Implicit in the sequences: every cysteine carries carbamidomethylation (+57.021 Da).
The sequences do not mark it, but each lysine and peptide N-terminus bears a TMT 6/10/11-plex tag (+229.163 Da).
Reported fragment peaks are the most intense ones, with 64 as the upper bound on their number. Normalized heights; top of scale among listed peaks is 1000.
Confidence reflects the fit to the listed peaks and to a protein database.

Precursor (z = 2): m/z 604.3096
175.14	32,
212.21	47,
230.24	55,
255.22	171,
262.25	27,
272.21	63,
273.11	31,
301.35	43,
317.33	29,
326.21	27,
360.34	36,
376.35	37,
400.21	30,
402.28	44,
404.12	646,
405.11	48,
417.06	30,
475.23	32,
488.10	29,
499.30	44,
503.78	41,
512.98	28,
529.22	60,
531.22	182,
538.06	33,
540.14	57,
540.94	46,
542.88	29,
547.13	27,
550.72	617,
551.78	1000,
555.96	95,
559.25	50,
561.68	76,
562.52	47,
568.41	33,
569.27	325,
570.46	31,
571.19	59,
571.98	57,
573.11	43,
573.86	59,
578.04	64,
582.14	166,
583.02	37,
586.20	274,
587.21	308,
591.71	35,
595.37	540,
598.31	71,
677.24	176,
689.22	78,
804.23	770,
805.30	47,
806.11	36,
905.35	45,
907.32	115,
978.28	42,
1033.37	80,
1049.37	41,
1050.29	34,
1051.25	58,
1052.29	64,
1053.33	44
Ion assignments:
mz,ion
175.14,y1
402.28,b2
404.12,y3
405.11,y3 iso1
531.22,b3
595.37,precursor-H2O++
677.24,y6
689.22,b5
804.23,b6
805.30,b6 iso1
905.35,b7
907.32,y8
1033.37,b8
Suggested sequence: ATEASDTQR (99%)
Modified residues: only the fixed ones; Calculated mass: 1206.6043 Da; Matched intensity: 37%; Protein match: Ankyrin repeat domain-containing protein 11 (Ankrd11, E9Q4F7); Organism: Mus musculus; Neutral mass: 1206.605 Da; Residues whose order the peaks leave open: A4-S5

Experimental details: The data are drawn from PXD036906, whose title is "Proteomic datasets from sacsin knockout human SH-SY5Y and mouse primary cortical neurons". The sample is from Mus musculus. Enzyme: trypsin. Tandem mass spectra were obtained by CID. Low-resolution MS/MS; allow 0.5 m/z on fragment masses.